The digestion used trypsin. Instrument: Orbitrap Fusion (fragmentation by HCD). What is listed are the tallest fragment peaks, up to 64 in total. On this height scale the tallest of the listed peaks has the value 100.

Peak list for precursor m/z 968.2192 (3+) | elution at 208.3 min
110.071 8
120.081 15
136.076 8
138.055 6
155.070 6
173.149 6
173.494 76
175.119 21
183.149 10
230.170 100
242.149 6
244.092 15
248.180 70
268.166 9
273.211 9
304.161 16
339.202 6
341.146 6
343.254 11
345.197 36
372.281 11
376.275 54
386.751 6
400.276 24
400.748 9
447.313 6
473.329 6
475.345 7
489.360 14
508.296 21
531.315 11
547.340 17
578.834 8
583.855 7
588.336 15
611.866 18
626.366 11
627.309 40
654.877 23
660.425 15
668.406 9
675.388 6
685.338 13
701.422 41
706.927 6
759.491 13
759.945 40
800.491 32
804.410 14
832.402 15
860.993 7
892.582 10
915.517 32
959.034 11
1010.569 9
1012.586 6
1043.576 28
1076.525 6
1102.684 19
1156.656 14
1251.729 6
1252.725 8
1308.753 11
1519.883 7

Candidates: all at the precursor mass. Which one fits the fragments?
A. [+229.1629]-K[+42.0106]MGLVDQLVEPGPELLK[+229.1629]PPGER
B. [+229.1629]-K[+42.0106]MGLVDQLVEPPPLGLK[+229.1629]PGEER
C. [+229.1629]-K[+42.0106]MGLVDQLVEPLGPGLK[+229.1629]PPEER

It is C, [+229.1629]-K[+42.0106]MGLVDQLVEPLGPGLK[+229.1629]PPEER.

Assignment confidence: 90%
Labelled peaks: y1 = 175.119; y2 = 304.161; y5 = 627.309; y9 = 1251.729; y9++ = 626.366; y10 = 1308.753; y10++ = 654.877; y12++ = 759.945; b1 = 400.276; b2 = 531.315; b3 = 588.336; b4 = 701.422; b5 = 800.491; b5++ = 400.748; b6 = 915.517; b7 = 1043.576; b8 = 1156.656; b8++ = 578.834; a1 = 372.281; internal PLG = 268.166; whole tag = 230.170; y9 isotope = 1252.725